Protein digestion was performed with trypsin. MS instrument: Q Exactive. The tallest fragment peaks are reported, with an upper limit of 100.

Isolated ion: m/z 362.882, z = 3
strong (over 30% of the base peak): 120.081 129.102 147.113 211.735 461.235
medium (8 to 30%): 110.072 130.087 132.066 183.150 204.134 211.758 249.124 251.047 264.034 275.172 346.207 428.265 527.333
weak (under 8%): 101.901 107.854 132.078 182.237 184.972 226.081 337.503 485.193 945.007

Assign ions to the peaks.
129.102: y1-H2O | 130.087: y1-NH3 | 147.113: y1 | 204.134: y2 | 275.172: y3 | 346.207: y4 | 428.265: b3 | 461.235: y5 | 527.333: b4

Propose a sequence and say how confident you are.
1. KWLVVDAAGK, probability 0.99

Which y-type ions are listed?
y1, y2, y3, y4 and y5.

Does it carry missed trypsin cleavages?
Cleavage did not occur after K1; the total is 1.